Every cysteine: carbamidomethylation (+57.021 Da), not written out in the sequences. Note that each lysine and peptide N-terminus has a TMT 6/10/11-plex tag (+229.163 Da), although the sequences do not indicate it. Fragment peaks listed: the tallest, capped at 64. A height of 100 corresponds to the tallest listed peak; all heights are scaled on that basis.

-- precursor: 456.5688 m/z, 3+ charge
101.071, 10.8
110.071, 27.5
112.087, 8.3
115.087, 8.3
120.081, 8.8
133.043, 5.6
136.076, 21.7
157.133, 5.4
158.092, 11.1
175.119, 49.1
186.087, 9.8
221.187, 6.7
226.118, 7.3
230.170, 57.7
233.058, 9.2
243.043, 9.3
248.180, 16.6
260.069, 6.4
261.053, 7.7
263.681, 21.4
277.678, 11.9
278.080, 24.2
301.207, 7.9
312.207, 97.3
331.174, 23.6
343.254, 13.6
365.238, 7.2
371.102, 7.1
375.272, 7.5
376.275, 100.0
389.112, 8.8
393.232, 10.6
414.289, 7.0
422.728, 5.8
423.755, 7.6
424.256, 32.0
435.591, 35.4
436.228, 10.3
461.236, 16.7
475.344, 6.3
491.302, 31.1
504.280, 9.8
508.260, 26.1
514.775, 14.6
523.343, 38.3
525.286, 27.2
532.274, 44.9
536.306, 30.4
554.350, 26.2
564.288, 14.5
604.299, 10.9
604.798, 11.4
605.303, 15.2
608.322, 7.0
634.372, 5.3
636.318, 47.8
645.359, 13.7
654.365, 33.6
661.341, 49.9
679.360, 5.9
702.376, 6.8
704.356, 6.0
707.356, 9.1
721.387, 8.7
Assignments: 175.119 (y1), 436.228 (y3), 564.288 (y4), 661.341 (y5), 331.174 (y5(2+)), 393.232 (b1), 508.260 (b2), 636.318 (b3), 707.356 (b4), 158.092 (y1-17), 365.238 (a1), 608.322 (a3), 679.360 (a4), 101.071 (imm(Q)), 112.087 (imm(R-17)), 120.081 (imm(F)), 136.076 (imm(Y)), 230.170 (intact tag)
Possible identities: {"YDQAPQNFR": "99%"}
PTMs: only the fixed ones; Molecular formula: C58[13C]4H91N16[15N]O18; Mass error: +1.0 ppm; Intensity explained: 31%; Observed mass: 1366.685 Da; Peptide ends: one end was not made by the enzyme; Order not fixed by the main ion series: N7-F8

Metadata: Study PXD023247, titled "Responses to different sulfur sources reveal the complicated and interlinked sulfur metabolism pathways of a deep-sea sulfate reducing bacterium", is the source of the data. The sample is from Oceanidesulfovibrio marinus. Recorded for this sample: run type: fraction series; strain: CS1; material: cells. For digestion, trypsin was used. Fragmentation: HCD; instrument: Q Exactive Plus.